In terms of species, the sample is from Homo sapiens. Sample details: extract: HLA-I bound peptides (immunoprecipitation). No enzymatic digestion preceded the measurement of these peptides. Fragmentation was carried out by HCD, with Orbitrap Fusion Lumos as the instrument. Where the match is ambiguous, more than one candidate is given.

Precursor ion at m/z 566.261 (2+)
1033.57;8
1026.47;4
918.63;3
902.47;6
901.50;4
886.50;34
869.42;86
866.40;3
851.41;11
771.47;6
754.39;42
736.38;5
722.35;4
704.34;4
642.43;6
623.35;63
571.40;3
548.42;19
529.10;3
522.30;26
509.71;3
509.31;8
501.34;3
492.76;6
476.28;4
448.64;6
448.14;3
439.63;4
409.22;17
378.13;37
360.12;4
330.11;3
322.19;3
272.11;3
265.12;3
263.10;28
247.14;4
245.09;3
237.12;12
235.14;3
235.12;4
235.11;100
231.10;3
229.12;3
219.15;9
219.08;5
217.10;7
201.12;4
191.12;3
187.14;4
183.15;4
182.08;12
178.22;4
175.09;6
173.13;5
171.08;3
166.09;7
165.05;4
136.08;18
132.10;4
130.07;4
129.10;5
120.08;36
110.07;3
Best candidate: DFDMTLSRF (confident, 99%)
PTMs: none | Matched intensity: 63% | Bonds covered: 7 of 8 | Order not fixed by the main ion series: D1-F2
Matched peaks: y1 (166.09); y2 (322.19); y3 (409.22); y4 (522.30); y5 (623.35); y6 (754.39); y7 (869.42); b2 (263.10); b3 (378.13); y6-18 (736.38); y7-18 (851.41); b2-18 (245.09); b3-18 (360.12); a2 (235.11); int. LS-28 (173.13); int. LS (201.12); imm. F (120.08)
Further peaks fit a co-eluting peptide: VFDEAIRAVL/2 at m/z 566.82, with y1 (132.10); b2 (247.14); y5 (571.40); y6 (642.43); y7 (771.47); y8 (886.50); b8 (902.47); y9 (1033.57)